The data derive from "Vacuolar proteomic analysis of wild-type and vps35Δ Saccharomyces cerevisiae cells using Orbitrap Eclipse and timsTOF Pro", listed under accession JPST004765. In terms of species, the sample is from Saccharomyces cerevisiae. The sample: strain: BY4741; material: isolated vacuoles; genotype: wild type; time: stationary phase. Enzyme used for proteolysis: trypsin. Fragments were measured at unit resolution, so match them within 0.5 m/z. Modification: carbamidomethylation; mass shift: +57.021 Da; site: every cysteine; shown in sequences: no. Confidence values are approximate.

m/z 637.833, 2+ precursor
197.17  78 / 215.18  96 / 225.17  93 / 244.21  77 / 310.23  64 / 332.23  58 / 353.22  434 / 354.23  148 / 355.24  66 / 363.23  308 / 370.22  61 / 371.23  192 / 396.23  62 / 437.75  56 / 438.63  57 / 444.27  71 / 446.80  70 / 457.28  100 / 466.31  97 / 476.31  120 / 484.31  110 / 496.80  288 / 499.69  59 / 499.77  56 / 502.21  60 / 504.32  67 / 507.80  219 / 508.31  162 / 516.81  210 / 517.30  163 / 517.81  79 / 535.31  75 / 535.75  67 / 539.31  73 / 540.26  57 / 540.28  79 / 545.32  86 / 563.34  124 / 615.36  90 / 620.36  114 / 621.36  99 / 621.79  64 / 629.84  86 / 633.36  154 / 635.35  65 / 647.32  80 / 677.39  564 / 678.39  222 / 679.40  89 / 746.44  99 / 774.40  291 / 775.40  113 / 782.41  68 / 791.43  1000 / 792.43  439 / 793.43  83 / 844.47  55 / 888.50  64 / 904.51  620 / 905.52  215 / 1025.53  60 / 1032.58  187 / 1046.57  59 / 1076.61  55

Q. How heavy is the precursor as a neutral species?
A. 1273.651 Da, the result of (m/z minus 1.00728) times 2.

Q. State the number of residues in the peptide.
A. Length: 12 residues.

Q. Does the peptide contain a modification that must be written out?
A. None to report.

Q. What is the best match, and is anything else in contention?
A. EIQLNGGSISEK
Conf.: secure, 99%

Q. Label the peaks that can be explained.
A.
* 791.43 = y8
* 904.51 = y9
* 677.39 = y7
* 792.43 = y8+i
* 353.22 = b3-H2O
* 363.23 = y3
* 774.40 = y8-NH3
* 678.39 = y7+i
* 507.80 = y10-H2O²⁺
* 905.52 = y9+i
* 516.81 = y10²⁺
* 371.23 = b3
* 1032.58 = y10
* 563.34 = y5
* 476.31 = y4
* 620.36 = y6
* 775.40 = y8-NH3+i
* 484.31 = b4
* 466.31 = b4-H2O
* 215.18 = a2
* 225.17 = b2-H2O
* 545.32 = y5-H2O
* 782.41 = b8-NH3
* 396.23 = y8²⁺

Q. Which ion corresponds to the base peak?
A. The ion y8 accounts for m/z 791.43: the last 8 residues (NGGSISEK), charge 1+.

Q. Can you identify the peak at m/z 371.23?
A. m/z 371.23 is labelled b3, which refers to the first 3 residues (EIQ), charge 1+.